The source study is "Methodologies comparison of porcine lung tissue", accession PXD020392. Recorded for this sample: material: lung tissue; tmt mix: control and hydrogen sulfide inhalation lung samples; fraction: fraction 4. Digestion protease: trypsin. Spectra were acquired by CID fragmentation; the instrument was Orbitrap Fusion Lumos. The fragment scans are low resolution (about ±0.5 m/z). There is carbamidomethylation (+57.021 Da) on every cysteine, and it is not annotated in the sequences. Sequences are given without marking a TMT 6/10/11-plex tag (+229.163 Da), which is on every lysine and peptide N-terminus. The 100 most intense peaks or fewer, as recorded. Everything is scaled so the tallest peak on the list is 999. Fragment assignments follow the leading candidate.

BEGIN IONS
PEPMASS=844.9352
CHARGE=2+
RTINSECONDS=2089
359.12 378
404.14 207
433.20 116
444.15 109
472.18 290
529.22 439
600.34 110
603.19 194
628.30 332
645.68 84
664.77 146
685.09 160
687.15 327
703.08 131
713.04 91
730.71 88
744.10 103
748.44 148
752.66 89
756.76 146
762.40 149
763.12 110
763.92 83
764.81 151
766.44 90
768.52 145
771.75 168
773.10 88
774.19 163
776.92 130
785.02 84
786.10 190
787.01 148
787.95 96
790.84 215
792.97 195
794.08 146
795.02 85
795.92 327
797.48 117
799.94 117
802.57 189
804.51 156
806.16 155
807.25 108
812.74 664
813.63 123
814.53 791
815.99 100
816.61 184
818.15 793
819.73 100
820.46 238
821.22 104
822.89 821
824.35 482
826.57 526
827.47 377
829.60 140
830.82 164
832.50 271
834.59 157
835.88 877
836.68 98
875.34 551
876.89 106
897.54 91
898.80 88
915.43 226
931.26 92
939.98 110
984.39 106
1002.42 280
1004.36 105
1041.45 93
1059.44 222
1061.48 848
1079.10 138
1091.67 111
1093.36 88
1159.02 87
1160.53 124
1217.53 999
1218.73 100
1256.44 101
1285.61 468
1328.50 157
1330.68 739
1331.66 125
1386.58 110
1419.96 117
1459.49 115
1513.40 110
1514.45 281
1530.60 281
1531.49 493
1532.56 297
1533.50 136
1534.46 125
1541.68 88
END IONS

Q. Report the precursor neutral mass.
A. Take the m/z, subtract 1.00728, multiply what remains by 2, and you get 1687.856 Da.

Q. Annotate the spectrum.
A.
m/z 404.14: y3
m/z 687.15: y6
m/z 774.19: y7
m/z 875.34: y8
m/z 1004.36: y9
m/z 1061.48: y10
m/z 1160.53: y11
m/z 1217.53: y12
m/z 1330.68: y13
m/z 359.12: b1
m/z 472.18: b2
m/z 529.22: b3
m/z 628.30: b4
m/z 814.53: b6
m/z 915.43: b7
m/z 1002.42: b8
m/z 1059.44: b9
m/z 1285.61: b11
m/z 1386.58: b12
m/z 984.39: b8-H2O
m/z 1041.45: b9-H2O
m/z 444.15: a2
m/z 600.34: a4
m/z 835.88: precursor-H2O²⁺
m/z 1218.73: y12 13C
m/z 1331.66: y13 13C

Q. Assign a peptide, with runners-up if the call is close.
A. ELGVGETSGPETQR
Conf.: firm, 99%

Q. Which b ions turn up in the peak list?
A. b1, b2, b3, b4, b6, b7, b8, b9, b11 and b12.

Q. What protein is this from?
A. Tankyrase 1-binding protein C-terminal domain-containing protein (A0A8D1FDF7), residues 1453 to 1466; number of other genes with the same peptide: 46.